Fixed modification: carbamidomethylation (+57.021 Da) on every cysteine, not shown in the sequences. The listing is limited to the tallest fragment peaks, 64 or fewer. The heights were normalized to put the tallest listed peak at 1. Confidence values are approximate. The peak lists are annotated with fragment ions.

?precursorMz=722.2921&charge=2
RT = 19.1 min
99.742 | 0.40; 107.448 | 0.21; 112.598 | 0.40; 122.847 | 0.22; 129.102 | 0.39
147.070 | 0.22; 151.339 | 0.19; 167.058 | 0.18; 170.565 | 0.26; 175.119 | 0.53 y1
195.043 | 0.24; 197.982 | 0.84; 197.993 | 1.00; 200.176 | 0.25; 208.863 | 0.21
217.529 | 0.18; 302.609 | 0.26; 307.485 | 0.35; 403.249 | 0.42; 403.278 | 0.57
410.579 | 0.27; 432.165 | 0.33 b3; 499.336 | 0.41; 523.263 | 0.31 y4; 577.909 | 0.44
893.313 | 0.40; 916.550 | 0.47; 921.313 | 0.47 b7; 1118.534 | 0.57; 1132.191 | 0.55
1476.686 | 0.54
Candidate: RCDECAEGYQR [high, 90%]
Modifications: only the fixed ones | Theoretical neutral mass: 1442.5667 Da | Precursor error: +2.0 ppm | Source protein: Laminin subunit alpha-1 (A0A5K4FDV5) | Protein's organism: Schistosoma mansoni | Measured neutral mass: 1442.570 Da

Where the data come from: Species sampled: Schistosoma mansoni. enzyme=trypsin. Spectra from Q Exactive HF.